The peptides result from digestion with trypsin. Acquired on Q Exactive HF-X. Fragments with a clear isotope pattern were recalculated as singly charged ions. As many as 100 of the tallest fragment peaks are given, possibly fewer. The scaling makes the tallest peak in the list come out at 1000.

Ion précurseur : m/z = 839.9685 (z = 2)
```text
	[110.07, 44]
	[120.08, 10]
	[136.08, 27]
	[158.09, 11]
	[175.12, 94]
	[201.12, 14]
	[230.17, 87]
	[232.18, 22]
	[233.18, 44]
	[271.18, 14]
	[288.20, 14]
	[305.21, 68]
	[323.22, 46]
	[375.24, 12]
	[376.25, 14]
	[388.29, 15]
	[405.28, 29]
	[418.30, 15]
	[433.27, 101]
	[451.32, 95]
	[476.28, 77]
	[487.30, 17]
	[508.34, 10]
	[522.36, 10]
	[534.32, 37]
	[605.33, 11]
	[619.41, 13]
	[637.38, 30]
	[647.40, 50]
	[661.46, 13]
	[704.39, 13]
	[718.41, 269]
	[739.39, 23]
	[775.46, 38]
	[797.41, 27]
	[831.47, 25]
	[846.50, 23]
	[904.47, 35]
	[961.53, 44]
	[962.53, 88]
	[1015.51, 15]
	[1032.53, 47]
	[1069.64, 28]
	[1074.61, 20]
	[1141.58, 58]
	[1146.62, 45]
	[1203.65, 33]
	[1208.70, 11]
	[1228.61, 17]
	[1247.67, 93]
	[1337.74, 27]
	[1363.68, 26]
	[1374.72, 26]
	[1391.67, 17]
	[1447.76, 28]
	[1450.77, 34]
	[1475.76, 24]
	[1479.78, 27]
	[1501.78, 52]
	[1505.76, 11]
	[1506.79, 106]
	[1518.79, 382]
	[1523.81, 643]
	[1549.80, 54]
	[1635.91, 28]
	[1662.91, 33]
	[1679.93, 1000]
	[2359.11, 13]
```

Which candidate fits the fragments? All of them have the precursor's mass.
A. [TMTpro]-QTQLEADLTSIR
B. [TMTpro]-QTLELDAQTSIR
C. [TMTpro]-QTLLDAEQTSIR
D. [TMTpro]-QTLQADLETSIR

Candidate D.

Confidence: secure
Peak annotations:
158.09  y1-NH3
175.12  y1
271.18  y2-NH3
288.20  y2
305.21  tag ion
375.24  y3
405.28  a1
433.27  b1
476.28  y4
534.32  b2
605.33  y5
619.41  a3
647.40  b3
718.41  y6
775.46  b4
846.50  b5
904.47  y8
961.53  b6
1015.51  y9-NH3
1032.53  y9
1074.61  b7
1203.65  b8